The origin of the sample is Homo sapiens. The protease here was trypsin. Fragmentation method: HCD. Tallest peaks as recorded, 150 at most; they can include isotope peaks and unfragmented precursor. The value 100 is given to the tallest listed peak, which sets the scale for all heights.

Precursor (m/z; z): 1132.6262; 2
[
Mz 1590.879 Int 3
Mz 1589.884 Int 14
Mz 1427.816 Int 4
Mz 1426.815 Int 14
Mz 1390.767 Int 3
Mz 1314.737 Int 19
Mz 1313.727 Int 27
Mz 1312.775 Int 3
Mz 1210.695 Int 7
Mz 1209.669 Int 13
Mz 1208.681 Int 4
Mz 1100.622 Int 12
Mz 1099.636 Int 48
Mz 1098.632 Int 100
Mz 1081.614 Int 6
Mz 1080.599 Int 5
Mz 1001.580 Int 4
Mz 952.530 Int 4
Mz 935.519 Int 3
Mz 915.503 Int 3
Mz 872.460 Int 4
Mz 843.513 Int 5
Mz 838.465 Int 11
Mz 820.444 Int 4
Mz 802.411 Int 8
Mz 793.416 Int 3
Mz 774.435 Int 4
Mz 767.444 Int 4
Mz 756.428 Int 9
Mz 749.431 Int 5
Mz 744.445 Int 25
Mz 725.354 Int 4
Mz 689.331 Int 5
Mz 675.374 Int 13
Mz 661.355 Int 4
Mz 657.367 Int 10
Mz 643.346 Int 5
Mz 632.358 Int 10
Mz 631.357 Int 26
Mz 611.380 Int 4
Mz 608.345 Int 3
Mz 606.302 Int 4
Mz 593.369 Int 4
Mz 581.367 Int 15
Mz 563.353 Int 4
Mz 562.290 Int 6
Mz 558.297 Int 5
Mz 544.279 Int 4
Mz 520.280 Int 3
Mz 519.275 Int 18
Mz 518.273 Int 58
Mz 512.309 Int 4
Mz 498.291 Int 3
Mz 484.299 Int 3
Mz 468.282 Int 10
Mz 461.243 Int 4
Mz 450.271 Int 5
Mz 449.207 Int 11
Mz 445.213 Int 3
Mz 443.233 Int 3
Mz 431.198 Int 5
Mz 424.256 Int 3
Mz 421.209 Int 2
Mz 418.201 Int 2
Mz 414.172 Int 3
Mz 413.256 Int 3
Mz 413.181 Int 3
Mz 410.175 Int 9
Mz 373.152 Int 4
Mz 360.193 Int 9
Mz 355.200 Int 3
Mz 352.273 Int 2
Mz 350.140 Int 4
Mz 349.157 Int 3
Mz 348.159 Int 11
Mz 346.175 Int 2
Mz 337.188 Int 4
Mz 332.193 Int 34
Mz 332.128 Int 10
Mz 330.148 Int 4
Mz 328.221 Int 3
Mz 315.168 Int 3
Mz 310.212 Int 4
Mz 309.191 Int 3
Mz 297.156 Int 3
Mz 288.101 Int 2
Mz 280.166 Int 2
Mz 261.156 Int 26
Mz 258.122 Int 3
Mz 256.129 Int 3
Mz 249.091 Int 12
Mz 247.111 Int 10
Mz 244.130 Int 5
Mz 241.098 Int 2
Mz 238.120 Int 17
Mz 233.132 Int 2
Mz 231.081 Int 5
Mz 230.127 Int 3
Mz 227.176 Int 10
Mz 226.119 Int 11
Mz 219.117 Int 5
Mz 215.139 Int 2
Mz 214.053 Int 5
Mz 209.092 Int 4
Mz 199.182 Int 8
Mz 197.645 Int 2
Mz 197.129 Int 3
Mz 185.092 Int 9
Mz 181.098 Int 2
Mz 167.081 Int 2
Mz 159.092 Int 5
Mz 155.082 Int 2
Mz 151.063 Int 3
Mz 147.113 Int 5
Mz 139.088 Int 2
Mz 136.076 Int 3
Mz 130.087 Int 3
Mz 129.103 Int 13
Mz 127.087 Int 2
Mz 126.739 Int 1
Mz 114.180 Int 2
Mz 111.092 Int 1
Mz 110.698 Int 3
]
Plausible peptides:
#1 LLTTM[+15.9949]VYLSQPGTVLLWANK (confidence 99%)
Modifications: oxidation on M5
Chemical formula: C105H170N24O29S
Calculated mass: 2263.2286 Da
Mass error: +4.1 ppm
Share of listed intensity explained: 75%
Bonds covered: 14 of 19
Source protein: Protein-lysine methyltransferase METTL21C (METTL21C, Q5VZV1)
Location: 205-224
Order not fixed by the main ion series: T4-V6, S9-Q10, G12-T13
Fragment assignments:
y1 147.11
y2 261.16
y3 332.19
y4 518.27
y5 631.36
y6 744.45
y7 843.51
y9 1001.58
y10 1098.63
y12 1313.73
y12(2+) 657.37
y13 1426.82
y14 1589.88
b2 227.18
b3 328.22
b6 675.37
y1-18 129.10
y1-17 130.09
y2-17 244.13
y3-17 315.17
y10-17 1081.61
y11-18 1208.68
y11-17 1209.67
b3-18 310.21
b5-64 512.31
b5-18 558.30
b6-64 611.38
a2 199.18
parent-64(2+) 1100.62
int(PG-28) 127.09
int(PG) 155.08
int(LT-18) 197.13
int(LT) 215.14
int(M[+15.9949]V-28) 219.12
int(QP) 226.12
int(TM[+15.9949]-18) 231.08
int(PGT-18) 238.12
int(M[+15.9949]V) 247.11
int(TM[+15.9949]) 249.09
int(PGT) 256.13
int(TM[+15.9949]V-18) 330.15
int(TTM[+15.9949]-18) 332.13
int(TM[+15.9949]V) 348.16
int(TTM[+15.9949]) 350.14
int(PGTV) 355.20
int(M[+15.9949]VY) 410.18
int(LLW) 413.26
int(TTM[+15.9949]V) 449.21
int(PGTVL) 468.28
int(PGTVLL) 581.37
immonium Y 136.08
immonium W 159.09
y4 M+1 519.28
y4 M+2 520.28
y5 M+1 632.36
y10 M+1 1099.64
y12 M+1 1314.74
y13 M+1 1427.82
y14 M+1 1590.88